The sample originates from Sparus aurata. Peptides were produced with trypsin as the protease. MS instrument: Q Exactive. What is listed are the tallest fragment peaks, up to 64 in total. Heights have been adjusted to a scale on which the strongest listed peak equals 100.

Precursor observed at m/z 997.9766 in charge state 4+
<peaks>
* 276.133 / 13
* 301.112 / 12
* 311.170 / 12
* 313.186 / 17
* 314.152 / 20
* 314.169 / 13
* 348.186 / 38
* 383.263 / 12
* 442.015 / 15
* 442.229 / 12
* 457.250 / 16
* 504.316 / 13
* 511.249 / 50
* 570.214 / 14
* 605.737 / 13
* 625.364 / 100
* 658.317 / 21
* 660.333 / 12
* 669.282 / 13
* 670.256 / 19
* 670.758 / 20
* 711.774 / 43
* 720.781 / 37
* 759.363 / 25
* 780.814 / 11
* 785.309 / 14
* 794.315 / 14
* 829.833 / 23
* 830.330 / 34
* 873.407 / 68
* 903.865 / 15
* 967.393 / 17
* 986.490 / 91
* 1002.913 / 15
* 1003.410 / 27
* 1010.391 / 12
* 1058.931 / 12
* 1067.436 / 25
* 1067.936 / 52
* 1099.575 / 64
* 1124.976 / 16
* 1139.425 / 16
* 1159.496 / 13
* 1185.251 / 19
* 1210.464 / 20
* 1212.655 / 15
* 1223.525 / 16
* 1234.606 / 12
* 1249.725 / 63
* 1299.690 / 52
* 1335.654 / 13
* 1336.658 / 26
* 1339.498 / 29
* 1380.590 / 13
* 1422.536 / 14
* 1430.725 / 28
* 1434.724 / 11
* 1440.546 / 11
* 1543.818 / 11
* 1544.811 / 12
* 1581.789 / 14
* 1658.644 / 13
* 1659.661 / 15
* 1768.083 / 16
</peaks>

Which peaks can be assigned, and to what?
mz,ion
348.186,y3 +SNK
511.249,y4 +Y
658.317,y5 +F
759.363,y6 +T
873.407,y7 +N
986.490,y8 +I
1099.575,y9 +I
1212.655,y10 +L
1299.690,y11 +S
1430.725,y12 +M
1543.818,y13 +L
1010.391,b8
1139.425,b9 +E
570.214,b9 2+
1210.464,b10 +A
605.737,b10 2+
1339.498,b11 +E
670.256,b11 2+
1440.546,b12 +T
720.781,b12 2+
794.315,b13 2+ +F
1658.644,b14 +A
829.833,b14 2+
967.393,b16 2+ +FQ
1002.913,b17 2+ +A
1067.436,b18 2+ +E
1159.496,b20 2+ +IA
1223.525,b21 2+ +Q
1422.536,b12-H2O
711.774,b12-H2O 2+
785.309,b13-H2O 2+
1058.931,b18-NH3 2+
1380.590,b24-NH3 2+
276.133,internal-FQ
313.186,internal-IAQ
314.169,internal-AEI
442.229,internal-QAEI
670.758,b11 2+ M+1
830.330,b14 2+ M+1
1003.410,b17 2+ M+1
1067.936,b18 2+ M+1
1544.811,y13 M+1
1659.661,b14 M+1

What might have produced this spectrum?
PEEMHQEEEAETFAFQAEIAQLMSLIINTFYSNK
ID confidence: 90%
Other possibilities: none

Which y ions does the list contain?
y3, y4, y5, y6, y7, y8, y9, y10, y11, y12 and y13.

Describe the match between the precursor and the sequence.
The theoretical value, m/z 997.9709, yields a relative error of +5.7 ppm.

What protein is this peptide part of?
Heat shock protein 90, alpha (cytosolic), class B member 1 (HSP90AB1, A0A671UEE4), residues 55 to 88 (not unique: other genes encoding it, 1).

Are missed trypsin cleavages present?
No missed cleavages.